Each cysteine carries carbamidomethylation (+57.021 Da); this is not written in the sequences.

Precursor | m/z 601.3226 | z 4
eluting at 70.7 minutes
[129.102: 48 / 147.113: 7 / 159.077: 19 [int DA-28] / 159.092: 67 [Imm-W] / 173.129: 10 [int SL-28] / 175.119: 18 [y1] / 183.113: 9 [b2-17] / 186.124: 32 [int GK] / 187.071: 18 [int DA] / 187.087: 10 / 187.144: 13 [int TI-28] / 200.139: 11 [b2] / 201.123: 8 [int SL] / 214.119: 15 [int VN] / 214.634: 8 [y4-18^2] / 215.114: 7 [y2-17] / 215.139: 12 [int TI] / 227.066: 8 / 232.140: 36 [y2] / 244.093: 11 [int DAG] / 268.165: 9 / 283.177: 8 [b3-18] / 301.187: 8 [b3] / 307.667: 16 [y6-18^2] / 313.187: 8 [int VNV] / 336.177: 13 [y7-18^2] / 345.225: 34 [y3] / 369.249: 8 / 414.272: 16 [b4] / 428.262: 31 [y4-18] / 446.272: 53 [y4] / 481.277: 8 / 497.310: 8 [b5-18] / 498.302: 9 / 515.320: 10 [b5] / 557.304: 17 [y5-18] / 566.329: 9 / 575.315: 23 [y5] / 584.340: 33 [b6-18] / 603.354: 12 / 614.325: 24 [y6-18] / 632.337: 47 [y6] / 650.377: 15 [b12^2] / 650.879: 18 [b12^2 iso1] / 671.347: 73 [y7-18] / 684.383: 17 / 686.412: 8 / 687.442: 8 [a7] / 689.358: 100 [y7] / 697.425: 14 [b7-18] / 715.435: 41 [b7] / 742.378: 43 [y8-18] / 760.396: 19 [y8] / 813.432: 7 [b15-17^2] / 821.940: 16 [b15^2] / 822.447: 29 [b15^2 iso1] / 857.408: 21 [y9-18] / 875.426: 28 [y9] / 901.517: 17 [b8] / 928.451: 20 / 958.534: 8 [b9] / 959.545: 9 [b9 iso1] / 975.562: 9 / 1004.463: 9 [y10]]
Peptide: KATITSLWGKVNVEDAGGETLGR
How sure: 0.99
Theoretical neutral mass: 2401.2601 Da; Explained intensity: 86%; Cleavages seen: 18 of 22; Measured neutral mass: 2401.261 Da; Order not fixed by the main ion series: K1-A2, S6-L7, K10-N12

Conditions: Sample from Homo sapiens. Conditions of this sample: clinical group: histologically normal; time: fetal; material: liver; extract: basic reversed-phase peptide fractionation; method: basic reversed-phase fractionation, LTQ Orbitrap Elite; fraction: 23. The peptide ions were fragmented by HCD.